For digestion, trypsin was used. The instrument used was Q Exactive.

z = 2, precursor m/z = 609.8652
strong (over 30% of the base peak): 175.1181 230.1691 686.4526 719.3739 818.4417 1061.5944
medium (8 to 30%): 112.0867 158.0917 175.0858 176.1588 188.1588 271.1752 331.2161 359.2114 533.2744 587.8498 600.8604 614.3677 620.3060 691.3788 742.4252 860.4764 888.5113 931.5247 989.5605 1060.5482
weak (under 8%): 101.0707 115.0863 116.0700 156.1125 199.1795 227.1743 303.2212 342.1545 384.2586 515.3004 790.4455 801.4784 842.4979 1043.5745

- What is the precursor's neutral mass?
  1217.716 Da. Working: subtract the proton mass 1.00728 from the m/z, then multiply by 2.

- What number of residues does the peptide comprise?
  Its length is 9 residues.

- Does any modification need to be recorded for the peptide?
  Yes - a TMT 6/10/11-plex tag on the N-terminus.

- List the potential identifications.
  [TMT6plex]-TSDSVVLLR - 99%

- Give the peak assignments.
  y1 175.1181
y6 686.4526
y7 801.4784
y8 888.5113
b1 331.2161
b3 533.2744
b4 620.3060
b5 719.3739
b6 818.4417
b7 931.5247
y1-NH3 158.0917
y2-NH3 271.1752
y3-NH3 384.2586
a1 303.2212
a5 691.3788
a6 790.4455
parent-H2O(2+) 600.8604
int. LL-CO 199.1795
int. LL 227.1743
imm. R-NH3 112.0867
intact tag 230.1691

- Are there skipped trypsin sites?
  It has none.